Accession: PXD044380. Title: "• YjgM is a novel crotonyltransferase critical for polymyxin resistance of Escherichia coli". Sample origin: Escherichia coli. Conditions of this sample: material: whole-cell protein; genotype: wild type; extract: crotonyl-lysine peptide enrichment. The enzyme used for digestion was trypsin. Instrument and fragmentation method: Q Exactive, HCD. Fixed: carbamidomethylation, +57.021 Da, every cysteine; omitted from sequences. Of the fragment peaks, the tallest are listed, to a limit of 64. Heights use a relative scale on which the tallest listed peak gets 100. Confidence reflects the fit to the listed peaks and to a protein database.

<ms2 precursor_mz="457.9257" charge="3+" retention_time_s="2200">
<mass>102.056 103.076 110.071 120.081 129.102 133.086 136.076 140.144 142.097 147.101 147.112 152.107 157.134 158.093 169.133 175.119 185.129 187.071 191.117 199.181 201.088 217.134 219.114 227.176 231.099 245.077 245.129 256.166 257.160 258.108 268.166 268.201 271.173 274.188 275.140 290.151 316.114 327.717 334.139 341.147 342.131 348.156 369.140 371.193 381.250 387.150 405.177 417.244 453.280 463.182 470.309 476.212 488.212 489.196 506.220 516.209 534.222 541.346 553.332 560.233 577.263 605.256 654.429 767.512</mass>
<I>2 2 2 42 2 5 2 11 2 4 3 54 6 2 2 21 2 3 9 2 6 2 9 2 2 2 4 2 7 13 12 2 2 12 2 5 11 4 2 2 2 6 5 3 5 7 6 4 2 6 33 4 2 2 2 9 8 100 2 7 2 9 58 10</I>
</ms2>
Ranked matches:
* FAEDAALLAK[+68.0262]VR (99%)
Precursor mass error: -0.4 ppm
Intensity explained: 74%
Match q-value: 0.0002
Protein: Protein YhgF (yhgF, P46837)
Protein positions: 170-181
Organism: Escherichia coli
Precursor neutral mass: 1370.755 Da
Matched peaks: 175.119 y1+ | 274.188 y2+ | 470.309 y3+ | 541.346 y4+ | 271.173 y4++ | 654.429 y5+ | 327.717 y5++ | 767.512 y6+ | 219.114 b2+ | 348.156 b3+ | 463.182 b4+ | 534.222 b5+ | 605.256 b6+ | 158.093 y1-NH3+ | 257.160 y2-NH3+ | 453.280 y3-NH3+ | 516.209 b5-H2O+ | 191.117 a2+ | 577.263 a6+ | 157.134 internal AL-CO | 185.129 internal AL | 187.071 internal DA | 199.181 internal LL-CO | 201.088 internal AE | 227.176 internal LL | 245.077 internal ED | 256.166 internal AAL | 258.108 internal DAA | 268.166 internal AK[+68.0262] | 316.114 internal AED | 371.193 internal DAAL | 381.250 internal LAK[+68.0262] | 387.150 internal AEDA | 102.056 E immonium | 120.081 F immonium